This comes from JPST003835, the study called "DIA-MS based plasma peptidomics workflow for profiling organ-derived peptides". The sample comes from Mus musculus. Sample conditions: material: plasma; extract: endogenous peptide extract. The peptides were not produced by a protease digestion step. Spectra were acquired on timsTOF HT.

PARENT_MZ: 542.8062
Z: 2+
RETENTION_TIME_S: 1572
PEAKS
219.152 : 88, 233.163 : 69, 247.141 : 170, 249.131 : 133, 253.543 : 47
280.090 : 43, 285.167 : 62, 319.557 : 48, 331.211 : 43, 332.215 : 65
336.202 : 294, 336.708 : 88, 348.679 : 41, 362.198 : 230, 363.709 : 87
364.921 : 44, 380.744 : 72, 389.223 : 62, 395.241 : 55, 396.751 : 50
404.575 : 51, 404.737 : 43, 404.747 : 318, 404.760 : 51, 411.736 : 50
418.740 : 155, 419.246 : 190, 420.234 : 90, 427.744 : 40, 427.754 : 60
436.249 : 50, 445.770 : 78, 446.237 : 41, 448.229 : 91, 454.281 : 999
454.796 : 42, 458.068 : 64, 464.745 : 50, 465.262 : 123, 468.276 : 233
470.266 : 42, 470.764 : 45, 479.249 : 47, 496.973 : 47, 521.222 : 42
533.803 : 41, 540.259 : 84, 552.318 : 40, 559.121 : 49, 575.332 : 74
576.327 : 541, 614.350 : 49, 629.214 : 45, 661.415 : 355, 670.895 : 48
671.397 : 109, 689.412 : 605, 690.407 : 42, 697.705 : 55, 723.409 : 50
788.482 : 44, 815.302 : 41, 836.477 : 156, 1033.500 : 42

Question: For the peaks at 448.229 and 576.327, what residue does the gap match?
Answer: Difference 128.098, in line with lysine (K) (residue mass 128.095).

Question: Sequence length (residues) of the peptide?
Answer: Peptide length = 9 residues.

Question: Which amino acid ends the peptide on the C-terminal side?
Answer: M (methionine).

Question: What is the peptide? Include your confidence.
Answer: RGAYKIFVM - 0.99

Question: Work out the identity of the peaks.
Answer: 249.131 [y2] | 285.167 [b3] | 336.202 [b6-H2O++] | 418.740 [b7++] | 420.234 [a4] | 436.249 [y7++] | 448.229 [b4] | 464.745 [y8++] | 468.276 [b8++] | 533.803 [p-H2O++] | 552.318 [int YKIF] | 576.327 [b5] | 661.415 [a6] | 671.397 [b6-H2O] | 689.412 [b6] | 836.477 [b7]

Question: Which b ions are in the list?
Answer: b3, b4, b5, b6, b7 and b8.

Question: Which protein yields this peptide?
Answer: Phosphoribosyl pyrophosphate synthase-associated protein 2 (Prpsap2, Q8R574), residues 288 to 296.